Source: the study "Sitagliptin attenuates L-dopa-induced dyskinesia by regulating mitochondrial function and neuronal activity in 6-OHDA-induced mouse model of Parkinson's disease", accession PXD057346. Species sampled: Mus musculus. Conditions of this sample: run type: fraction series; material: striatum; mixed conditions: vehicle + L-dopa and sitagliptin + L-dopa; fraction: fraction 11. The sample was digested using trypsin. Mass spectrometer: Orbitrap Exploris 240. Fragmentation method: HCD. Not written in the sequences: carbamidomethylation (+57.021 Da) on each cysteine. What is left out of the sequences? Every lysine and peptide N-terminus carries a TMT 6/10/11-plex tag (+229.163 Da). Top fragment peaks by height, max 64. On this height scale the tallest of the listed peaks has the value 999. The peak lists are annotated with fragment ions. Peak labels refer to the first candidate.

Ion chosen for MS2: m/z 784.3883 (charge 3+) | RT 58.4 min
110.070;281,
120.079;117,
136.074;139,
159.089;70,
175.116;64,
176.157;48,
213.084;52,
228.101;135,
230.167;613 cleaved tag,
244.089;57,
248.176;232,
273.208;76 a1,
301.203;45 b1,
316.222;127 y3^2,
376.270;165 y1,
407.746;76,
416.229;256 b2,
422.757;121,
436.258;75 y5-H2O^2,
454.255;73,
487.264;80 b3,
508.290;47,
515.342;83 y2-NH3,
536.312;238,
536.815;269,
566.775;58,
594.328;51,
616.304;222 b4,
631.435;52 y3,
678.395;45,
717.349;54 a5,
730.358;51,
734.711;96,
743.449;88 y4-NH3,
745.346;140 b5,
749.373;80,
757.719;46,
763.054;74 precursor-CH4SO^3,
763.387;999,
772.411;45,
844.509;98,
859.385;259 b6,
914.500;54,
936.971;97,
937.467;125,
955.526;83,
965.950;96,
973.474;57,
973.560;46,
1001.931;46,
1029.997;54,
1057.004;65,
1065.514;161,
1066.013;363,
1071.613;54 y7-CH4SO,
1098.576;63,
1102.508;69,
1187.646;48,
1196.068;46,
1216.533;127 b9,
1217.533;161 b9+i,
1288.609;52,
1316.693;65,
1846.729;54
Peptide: ADAEENLEDVM(+15.99)EEVRK (secure)
Modifications: oxidation on M11
Precursor mass error: -12.6 ppm
Bonds covered: 9 of 15
From protein: G-protein coupled receptor-associated protein LMBRD2 (Lmbrd2, Q8C561)
Location: 238-253
Species: Mus musculus
Residues whose order the peaks leave open: L7-D9, V10-E13, V14-R15